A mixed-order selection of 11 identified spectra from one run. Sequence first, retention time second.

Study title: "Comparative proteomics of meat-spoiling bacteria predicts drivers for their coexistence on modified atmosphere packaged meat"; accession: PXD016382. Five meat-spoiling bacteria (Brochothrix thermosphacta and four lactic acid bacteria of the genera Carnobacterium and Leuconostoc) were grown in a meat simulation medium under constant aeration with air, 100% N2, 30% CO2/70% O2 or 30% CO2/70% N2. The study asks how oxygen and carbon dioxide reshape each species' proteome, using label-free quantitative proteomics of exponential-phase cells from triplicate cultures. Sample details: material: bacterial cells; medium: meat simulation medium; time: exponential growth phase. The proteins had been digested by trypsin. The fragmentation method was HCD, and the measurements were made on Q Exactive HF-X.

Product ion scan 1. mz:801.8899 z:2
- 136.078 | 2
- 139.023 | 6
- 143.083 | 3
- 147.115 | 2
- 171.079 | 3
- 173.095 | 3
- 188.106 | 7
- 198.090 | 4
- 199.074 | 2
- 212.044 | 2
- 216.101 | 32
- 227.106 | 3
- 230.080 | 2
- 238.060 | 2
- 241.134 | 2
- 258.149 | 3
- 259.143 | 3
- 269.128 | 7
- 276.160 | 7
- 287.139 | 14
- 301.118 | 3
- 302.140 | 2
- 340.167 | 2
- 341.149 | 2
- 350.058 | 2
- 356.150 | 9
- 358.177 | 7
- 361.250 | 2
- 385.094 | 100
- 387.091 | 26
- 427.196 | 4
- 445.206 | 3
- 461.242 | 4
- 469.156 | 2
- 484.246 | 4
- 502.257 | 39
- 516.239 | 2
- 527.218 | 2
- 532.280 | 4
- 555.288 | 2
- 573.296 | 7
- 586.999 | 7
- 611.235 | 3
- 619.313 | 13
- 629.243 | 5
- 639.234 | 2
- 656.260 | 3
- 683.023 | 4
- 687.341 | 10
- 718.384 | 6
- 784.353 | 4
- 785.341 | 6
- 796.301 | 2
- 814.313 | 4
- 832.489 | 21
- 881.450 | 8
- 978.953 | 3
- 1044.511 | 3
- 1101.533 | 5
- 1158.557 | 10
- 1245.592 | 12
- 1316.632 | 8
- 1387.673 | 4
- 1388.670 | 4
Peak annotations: 147.115 (y1), 276.160 (y2), 461.242 (y4), 532.280 (y5), 619.313 (y6), 718.384 (y7), 881.450 (y8), 1044.511 (y9), 1101.533 (y10), 1158.557 (y11), 1245.592 (y12), 1316.632 (y13), 1387.673 (y14), 216.101 (b2), 287.139 (b3), 358.177 (b4), 445.206 (b5), 258.149 (y2-H2O), 198.090 (b2-H2O), 199.074 (b2-NH3), 269.128 (b3-H2O), 340.167 (b4-H2O), 341.149 (b4-NH3), 427.196 (b5-H2O), 188.106 (a2), 259.143 (a3), 136.078 (imm Y), 1388.670 (y14+i)
Rank 1: NTAASGGYYVSANAEK (confidence 0.90)
Elution time: 33.0 minutes

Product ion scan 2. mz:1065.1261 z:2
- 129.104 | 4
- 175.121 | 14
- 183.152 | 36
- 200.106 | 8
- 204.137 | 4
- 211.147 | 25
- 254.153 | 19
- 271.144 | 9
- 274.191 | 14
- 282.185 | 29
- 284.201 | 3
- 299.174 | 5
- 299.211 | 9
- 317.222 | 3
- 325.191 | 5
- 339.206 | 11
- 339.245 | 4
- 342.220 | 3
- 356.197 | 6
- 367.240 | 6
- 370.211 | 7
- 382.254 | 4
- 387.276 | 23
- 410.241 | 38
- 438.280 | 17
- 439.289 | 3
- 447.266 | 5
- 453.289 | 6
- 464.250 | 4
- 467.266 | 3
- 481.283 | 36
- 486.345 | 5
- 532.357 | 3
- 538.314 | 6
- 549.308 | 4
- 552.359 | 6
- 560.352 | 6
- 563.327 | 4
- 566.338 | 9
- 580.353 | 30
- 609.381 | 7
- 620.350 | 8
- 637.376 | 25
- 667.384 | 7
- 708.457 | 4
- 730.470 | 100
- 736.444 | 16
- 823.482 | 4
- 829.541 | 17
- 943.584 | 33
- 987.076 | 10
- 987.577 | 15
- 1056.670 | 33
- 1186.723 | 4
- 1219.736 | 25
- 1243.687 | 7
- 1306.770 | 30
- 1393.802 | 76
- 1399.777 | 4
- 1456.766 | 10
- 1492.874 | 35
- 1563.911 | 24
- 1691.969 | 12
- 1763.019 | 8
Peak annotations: 175.121 (y1), 274.191 (y2), 387.276 (y3), 486.345 (y4), 730.470 (y6), 829.541 (y7), 943.584 (y8), 1056.670 (y9), 1219.736 (y10), 1306.770 (y11), 1393.802 (y12), 1492.874 (y13), 1563.911 (y14), 1691.969 (y15), 1763.019 (y16), 987.076 (y18^2), 254.153 (b3), 367.240 (b4), 438.280 (b5), 566.338 (b6), 637.376 (b7), 736.444 (b8), 823.482 (b9), 1399.777 (b14), 549.308 (b6-NH3), 620.350 (b7-NH3), 129.104 (a2), 339.245 (a4), 609.381 (a7), 183.152 (PI-CO internal), 200.106 (AQ internal), 211.147 (PI internal), 271.144 (AQA internal), 282.185 (PIA internal), 299.174 (QAV internal), 370.211 (AQAV internal), 481.283 (PIAQA internal), 580.353 (PIAQAV internal), 987.577 (y18^2+i)
Rank 1: GVPIAQAVSSYLNVPFVIVR (confidence 0.99)
Elution time: 69.2 minutes

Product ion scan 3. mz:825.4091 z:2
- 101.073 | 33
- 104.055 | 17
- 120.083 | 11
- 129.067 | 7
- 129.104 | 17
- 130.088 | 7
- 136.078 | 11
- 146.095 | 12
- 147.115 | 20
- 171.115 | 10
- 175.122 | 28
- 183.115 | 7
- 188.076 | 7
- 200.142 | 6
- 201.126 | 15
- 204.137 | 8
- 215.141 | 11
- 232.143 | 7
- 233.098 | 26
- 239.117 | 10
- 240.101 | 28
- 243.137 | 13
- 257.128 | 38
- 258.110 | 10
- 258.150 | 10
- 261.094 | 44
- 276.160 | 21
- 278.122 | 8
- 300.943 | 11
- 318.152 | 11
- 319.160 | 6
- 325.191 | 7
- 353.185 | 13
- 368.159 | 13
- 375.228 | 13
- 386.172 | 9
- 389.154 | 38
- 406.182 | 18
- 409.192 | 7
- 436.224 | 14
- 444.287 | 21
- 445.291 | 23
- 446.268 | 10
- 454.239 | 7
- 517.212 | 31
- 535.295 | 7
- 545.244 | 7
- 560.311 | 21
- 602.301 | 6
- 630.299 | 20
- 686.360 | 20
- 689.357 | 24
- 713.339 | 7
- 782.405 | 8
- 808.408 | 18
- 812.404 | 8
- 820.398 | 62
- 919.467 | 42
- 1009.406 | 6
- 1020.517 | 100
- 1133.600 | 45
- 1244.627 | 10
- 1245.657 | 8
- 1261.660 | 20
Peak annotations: 147.115 (y1), 276.160 (y2), 375.228 (y3), 446.268 (y4), 560.311 (y5), 689.357 (y6), 820.398 (y7), 919.467 (y8), 1020.517 (y9), 1133.600 (y10), 1261.660 (y11), 261.094 (b2), 389.154 (b3), 517.212 (b4), 630.299 (b5), 129.104 (y1-H2O), 130.088 (y1-NH3), 258.150 (y2-H2O), 1244.627 (y11-NH3), 686.360 (y12-H2O^2), 713.339 (b6-H2O), 812.404 (b7-H2O), 233.098 (a2), 602.301 (a5), 171.115 (AV internal), 183.115 (TV-H2O internal), 201.126 (TV internal), 215.141 (LT internal), 240.101 (EQ-H2O internal), 257.128 (QQ internal), 258.110 (EQ internal), 368.159 (EQQ-H2O internal), 386.172 (EQQ internal), 101.073 (imm Q), 104.055 (imm M)
Rank 1: MEQQLTVMENAVEK (confidence 0.99)
Elution time: 47.0 minutes

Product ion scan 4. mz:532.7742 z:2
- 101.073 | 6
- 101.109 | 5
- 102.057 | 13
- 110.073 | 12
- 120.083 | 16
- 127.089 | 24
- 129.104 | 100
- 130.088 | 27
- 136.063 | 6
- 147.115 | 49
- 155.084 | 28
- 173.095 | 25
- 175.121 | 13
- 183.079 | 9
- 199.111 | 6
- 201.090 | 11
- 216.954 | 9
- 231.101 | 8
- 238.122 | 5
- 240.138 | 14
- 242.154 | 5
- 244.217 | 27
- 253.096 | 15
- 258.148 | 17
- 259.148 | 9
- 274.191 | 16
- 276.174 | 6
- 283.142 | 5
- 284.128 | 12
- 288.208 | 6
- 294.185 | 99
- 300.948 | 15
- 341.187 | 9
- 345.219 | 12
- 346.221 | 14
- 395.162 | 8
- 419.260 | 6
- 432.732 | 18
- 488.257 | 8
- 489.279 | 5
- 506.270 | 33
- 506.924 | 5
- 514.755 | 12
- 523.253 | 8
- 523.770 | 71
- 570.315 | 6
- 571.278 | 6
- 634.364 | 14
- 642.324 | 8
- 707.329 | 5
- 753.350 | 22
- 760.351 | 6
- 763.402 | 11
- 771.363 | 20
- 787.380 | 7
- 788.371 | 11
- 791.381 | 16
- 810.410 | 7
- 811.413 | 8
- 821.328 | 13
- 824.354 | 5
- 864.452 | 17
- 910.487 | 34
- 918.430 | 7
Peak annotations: 147.115 (y1), 294.185 (y2), 506.270 (y4), 634.364 (y5), 763.402 (y6), 864.452 (y7), 432.732 (y7^2), 201.090 (b2), 771.363 (b7), 918.430 (b8), 129.104 (y1-H2O), 130.088 (y1-NH3), 276.174 (y2-H2O), 488.257 (y4-H2O), 183.079 (b2-H2O), 284.128 (b3-H2O), 753.350 (b7-H2O), 102.057 (a1), 173.095 (a2), 523.770 (p-H2O^2), 231.101 (TE internal), 240.138 (EK-H2O internal), 258.148 (EK internal), 341.187 (KPD internal), 101.109 (imm K), 120.083 (imm F)
Rank 1: EATEKPDFK (confidence 0.99)
Elution time: 25.9 minutes

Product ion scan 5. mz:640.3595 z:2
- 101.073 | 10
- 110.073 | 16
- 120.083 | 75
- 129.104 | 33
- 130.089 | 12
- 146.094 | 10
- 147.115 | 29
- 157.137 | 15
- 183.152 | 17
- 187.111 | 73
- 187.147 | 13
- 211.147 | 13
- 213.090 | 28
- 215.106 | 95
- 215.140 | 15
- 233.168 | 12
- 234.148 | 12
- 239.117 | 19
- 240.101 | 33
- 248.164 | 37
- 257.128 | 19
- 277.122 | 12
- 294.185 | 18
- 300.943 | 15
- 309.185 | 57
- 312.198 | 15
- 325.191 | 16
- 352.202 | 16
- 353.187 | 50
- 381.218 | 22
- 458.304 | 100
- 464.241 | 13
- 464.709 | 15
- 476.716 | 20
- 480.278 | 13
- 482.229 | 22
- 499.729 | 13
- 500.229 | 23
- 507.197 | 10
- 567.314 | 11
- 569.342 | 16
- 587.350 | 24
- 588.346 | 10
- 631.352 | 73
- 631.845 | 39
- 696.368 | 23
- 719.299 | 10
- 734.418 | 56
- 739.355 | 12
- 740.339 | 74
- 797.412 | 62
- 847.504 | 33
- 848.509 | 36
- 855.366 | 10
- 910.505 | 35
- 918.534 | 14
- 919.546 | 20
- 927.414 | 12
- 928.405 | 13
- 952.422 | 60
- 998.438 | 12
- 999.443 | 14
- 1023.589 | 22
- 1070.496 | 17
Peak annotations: 147.115 (y1), 294.185 (y2), 381.218 (y3), 696.368 (y6), 797.412 (y7), 910.505 (y8), 1023.589 (y9), 257.128 (b2), 129.104 (y1-H2O), 130.089 (y1-NH3), 239.117 (b2-H2O), 240.101 (b2-NH3), 352.202 (b3-H2O), 353.187 (b3-NH3), 567.314 (b5-NH3), 101.073 (a1), 631.352 (p-H2O^2), 631.845 (p-NH3^2), 120.083 (imm F)
Rank 1: QQLLTSEVSFK (confidence 0.99)
Another precursor seems to contribute: LTHQSMDNAALFEPITK/3 at m/z 639.33, with 215.140 (b2), 248.164 (y2), 458.304 (y4), 587.350 (y5), 734.418 (y6), 847.504 (y7), 927.414 (b8)
Elution time: 47.5 minutes

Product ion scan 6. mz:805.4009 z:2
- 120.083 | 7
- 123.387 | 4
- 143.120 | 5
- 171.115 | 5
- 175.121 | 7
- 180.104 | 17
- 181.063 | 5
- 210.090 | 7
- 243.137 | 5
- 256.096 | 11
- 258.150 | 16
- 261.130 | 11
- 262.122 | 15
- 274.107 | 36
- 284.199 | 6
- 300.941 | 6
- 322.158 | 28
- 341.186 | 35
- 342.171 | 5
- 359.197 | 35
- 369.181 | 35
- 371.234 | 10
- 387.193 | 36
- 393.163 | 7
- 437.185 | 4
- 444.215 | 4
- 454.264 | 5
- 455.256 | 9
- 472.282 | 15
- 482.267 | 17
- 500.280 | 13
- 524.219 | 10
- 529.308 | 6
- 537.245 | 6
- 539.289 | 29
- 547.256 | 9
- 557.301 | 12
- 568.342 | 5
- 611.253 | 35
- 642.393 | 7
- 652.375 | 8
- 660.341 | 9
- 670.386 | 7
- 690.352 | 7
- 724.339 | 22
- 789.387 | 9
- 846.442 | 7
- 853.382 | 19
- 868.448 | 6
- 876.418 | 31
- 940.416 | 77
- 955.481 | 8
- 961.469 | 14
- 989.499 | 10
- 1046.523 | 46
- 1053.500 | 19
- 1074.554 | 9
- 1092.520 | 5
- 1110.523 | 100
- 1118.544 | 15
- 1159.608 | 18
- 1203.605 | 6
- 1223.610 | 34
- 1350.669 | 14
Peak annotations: 175.121 (y1), 322.158 (y2), 437.185 (y3), 524.219 (y4), 611.253 (y5), 724.339 (y6), 853.382 (y7), 940.416 (y8), 1053.500 (y9), 1110.523 (y10), 1223.610 (y11), 274.107 (b3), 387.193 (b4), 500.280 (b5), 557.301 (b6), 670.386 (b7), 789.387 (y7-CH4SO), 876.418 (y8-CH4SO), 989.499 (y9-CH4SO), 1046.523 (y10-CH4SO), 1092.520 (y10-H2O), 547.256 (y10-NH3^2), 1159.608 (y11-CH4SO), 660.341 (y12-NH3^2), 256.096 (b3-H2O), 369.181 (b4-H2O), 482.267 (b5-H2O), 539.289 (b6-H2O), 652.375 (b7-H2O), 868.448 (b9-H2O), 359.197 (a4), 472.282 (a5), 529.308 (a6), 642.393 (a7), 143.120 (GL-CO internal), 171.115 (GL internal), 243.137 (EI internal), 258.150 (SGL internal), 284.199 (GLL internal), 371.234 (SGLL internal)
Rank 1: ESGLLGLSEISSDM[Oxidation]R (confidence 0.99)
Another precursor seems to contribute: IM[Oxidation]FEIDGVSEEVAR/2 at m/z 805.90, with 261.130 (b2), 537.245 (b4), 690.352 (y6), 846.442 (y8), 961.469 (y9), 1074.554 (y10), 1203.605 (y11), 1350.669 (y12)
Elution time: 52.7 minutes

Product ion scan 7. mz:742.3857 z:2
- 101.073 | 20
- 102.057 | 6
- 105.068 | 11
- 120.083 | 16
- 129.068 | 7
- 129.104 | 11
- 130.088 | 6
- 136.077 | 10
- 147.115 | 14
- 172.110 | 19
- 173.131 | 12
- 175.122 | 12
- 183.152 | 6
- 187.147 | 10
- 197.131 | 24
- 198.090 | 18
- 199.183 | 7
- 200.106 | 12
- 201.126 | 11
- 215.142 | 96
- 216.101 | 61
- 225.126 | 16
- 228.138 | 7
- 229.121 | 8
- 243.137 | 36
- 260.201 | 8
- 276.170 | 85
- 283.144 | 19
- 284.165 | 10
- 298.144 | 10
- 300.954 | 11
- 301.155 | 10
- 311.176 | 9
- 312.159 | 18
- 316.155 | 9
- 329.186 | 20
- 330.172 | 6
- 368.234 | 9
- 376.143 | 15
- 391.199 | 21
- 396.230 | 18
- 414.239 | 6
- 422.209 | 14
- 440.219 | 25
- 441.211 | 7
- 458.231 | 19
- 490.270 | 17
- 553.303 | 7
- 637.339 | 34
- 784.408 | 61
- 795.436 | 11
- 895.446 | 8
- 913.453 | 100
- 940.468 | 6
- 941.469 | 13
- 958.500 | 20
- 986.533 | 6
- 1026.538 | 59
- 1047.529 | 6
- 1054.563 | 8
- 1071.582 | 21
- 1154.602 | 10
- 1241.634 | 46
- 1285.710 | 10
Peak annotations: 175.122 (y1), 276.170 (y2), 391.199 (y3), 490.270 (y4), 637.339 (y5), 784.408 (y6), 913.453 (y7), 1026.538 (y8), 1154.602 (y9), 1241.634 (y10), 243.137 (b2), 330.172 (b3), 458.231 (b4), 895.446 (y7-H2O), 225.126 (b2-H2O), 312.159 (b3-H2O), 440.219 (b4-H2O), 553.303 (b5-H2O), 102.057 (a1), 215.142 (a2), 173.131 (IS-CO internal), 198.090 (SQ-H2O internal), 201.126 (IS internal), 216.101 (SQ internal), 298.144 (VDT-H2O internal), 311.176 (ISQ-H2O internal), 316.155 (VDT internal), 329.186 (ISQ internal), 101.073 (imm Q), 120.083 (imm F)
Rank 1: EISQIEFFVDTR (confidence 0.99)
Elution time: 56.8 minutes

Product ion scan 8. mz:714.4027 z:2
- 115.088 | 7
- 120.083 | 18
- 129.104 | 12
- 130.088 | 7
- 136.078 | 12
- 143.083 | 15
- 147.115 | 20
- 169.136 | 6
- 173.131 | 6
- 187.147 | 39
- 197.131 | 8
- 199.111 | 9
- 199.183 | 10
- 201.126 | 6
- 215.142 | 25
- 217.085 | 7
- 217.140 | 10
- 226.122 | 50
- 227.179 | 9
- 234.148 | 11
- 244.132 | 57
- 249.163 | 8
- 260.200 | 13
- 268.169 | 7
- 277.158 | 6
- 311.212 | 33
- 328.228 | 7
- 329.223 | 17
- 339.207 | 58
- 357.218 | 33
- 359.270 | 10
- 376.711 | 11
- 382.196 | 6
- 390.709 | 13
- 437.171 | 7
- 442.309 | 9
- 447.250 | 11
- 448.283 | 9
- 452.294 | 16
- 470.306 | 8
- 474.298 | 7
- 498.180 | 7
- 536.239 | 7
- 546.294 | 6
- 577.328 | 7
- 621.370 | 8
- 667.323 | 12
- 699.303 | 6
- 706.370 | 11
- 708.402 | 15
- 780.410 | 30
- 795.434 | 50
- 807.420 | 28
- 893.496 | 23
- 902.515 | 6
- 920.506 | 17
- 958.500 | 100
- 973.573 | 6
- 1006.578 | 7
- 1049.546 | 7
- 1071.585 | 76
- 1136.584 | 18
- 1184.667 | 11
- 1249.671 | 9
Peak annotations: 147.115 (y1), 260.200 (y2), 359.270 (y3), 474.298 (y4), 621.370 (y5), 708.402 (y6), 795.434 (y7), 958.500 (y8), 1071.585 (y9), 1184.667 (y10), 143.083 (b2), 244.132 (b3), 357.218 (b4), 470.306 (b5), 129.104 (y1-H2O), 130.088 (y1-NH3), 226.122 (b3-H2O), 339.207 (b4-H2O), 452.294 (b5-H2O), 115.088 (a2), 329.223 (a4), 442.309 (a5), 187.147 (TI-CO internal), 197.131 (TI-H2O internal), 199.183 (IL-CO internal), 215.142 (TI internal), 227.179 (IL internal), 249.163 (LY-CO internal), 277.158 (LY internal), 328.228 (TIL internal), 437.171 (SSFD internal), 120.083 (imm F), 136.078 (imm Y)
Rank 1: AATILYSSFDVIK (confidence 0.99)
Elution time: 57.4 minutes

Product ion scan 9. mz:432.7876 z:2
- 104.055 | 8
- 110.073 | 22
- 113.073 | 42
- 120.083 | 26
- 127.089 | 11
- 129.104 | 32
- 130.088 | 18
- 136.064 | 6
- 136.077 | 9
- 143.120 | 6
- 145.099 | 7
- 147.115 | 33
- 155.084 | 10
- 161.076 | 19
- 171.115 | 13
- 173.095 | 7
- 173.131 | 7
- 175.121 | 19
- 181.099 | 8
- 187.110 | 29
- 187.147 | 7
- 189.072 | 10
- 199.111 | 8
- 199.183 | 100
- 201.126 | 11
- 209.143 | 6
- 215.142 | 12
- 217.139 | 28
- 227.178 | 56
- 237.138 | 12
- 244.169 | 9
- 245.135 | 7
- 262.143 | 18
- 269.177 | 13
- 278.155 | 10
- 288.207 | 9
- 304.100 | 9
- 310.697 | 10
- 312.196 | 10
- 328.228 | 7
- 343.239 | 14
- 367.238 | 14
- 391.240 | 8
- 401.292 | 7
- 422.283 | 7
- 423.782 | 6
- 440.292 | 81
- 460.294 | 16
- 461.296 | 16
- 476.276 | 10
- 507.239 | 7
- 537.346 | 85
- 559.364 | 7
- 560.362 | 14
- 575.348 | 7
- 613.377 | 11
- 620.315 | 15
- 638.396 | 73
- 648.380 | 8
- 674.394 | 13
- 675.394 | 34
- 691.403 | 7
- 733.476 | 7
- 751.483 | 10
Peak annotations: 147.115 (y1), 343.239 (y3), 440.292 (y4), 537.346 (y5), 269.177 (y5^2), 638.396 (y6), 751.483 (y7), 227.178 (b2), 328.228 (b3), 129.104 (y1-H2O), 130.088 (y1-NH3), 422.283 (y4-H2O), 310.697 (y6-H2O^2), 733.476 (y7-H2O), 367.238 (y7-H2O^2), 199.183 (a2), 423.782 (p-H2O^2), 171.115 (TP-CO internal), 181.099 (TP-H2O internal), 187.147 (LT-CO internal), 199.111 (TP internal), 215.142 (LT internal), 312.196 (LTP internal), 391.240 (PPPV internal)
Rank 1: ILTPPPVK (confidence 0.99)
Another precursor seems to contribute: GMDVTLAR/2 at m/z 431.73, with 175.121 (y1), 189.072 (b2), 304.100 (b3), 460.294 (y4), 559.364 (y5), 674.394 (y6)
Elution time: 39.0 minutes

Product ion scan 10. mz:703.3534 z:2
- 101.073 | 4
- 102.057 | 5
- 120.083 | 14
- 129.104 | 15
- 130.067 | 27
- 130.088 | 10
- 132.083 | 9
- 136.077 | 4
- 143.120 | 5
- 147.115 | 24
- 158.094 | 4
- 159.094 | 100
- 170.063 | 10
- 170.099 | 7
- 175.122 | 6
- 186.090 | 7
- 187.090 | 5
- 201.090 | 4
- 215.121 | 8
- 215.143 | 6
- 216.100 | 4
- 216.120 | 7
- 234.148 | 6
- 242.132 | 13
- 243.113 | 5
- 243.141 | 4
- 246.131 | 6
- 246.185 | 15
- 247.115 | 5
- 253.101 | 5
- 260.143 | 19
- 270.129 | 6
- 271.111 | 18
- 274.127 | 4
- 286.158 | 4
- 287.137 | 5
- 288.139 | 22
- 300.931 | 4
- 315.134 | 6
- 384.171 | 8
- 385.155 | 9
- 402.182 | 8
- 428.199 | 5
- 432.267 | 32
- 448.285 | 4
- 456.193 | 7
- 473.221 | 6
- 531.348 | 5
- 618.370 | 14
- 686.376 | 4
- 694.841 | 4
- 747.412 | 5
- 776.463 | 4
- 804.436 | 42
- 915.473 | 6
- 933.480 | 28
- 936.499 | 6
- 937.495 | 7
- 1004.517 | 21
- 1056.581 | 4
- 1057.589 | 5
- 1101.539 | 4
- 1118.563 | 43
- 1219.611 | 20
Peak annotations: 147.115 (y1), 246.185 (y2), 432.267 (y3), 618.370 (y5), 747.412 (y6), 804.436 (y7), 933.480 (y8), 1004.517 (y9), 1118.563 (y10), 1219.611 (y11), 288.139 (b2), 402.182 (b3), 473.221 (b4), 129.104 (y1-H2O), 130.088 (y1-NH3), 915.473 (y8-H2O), 1101.539 (y10-NH3), 270.129 (b2-H2O), 384.171 (b3-H2O), 385.155 (b3-NH3), 456.193 (b4-NH3), 260.143 (a2), 694.841 (p-NH3^2), 158.094 (NA-CO internal), 186.090 (NA internal), 201.090 (AE internal), 216.100 (TN internal), 286.158 (VW internal), 287.137 (TNA internal), 315.134 (NAE internal), 102.057 (imm E), 159.094 (imm W)
Rank 1: WTNAEGESVWVK (confidence 0.99)
Elution time: 45.0 minutes

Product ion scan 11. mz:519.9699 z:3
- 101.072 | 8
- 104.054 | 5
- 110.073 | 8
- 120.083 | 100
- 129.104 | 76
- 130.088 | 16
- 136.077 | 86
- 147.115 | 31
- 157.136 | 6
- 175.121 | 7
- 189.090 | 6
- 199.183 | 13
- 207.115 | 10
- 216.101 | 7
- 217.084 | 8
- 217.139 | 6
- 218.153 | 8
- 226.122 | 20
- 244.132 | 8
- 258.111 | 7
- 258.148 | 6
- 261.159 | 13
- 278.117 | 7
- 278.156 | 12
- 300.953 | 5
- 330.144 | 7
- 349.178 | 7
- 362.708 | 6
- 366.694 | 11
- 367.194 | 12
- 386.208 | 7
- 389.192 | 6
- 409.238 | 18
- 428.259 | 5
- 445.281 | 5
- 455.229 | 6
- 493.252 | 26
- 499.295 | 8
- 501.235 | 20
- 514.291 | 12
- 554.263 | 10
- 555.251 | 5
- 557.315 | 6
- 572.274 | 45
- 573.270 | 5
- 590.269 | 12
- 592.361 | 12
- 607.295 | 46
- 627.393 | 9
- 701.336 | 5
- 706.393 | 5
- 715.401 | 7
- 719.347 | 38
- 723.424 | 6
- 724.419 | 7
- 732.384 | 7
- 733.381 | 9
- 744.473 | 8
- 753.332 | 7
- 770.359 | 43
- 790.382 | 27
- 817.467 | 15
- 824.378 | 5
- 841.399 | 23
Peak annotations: 147.115 (y1), 261.159 (y2), 445.281 (y4), 592.361 (y5), 817.467 (y7), 409.238 (y7^2), 715.401 (y13^2), 386.208 (b4), 499.295 (b5), 627.393 (b6), 557.315 (b10^2), 706.393 (b13^2), 129.104 (y1-H2O), 130.088 (y1-NH3), 244.132 (y2-NH3), 428.259 (y4-NH3), 723.424 (b7-H2O), 362.708 (b7-NH3^2), 514.291 (p-NH3^3), 258.111 (GEA internal), 101.072 (imm Q), 120.083 (imm F)
Rank 1: KGEALKNPQFAINK (confidence 0.99)
Another precursor seems to contribute: KEQDAFAYNSQMK/3 at m/z 520.59, with 258.148 (b2), 278.156 (y2), 493.252 (y4), 501.235 (b4), 572.274 (b5), 607.295 (y5), 719.347 (b6), 770.359 (y6), 790.382 (b7), 841.399 (y7)
Elution time: 34.1 minutes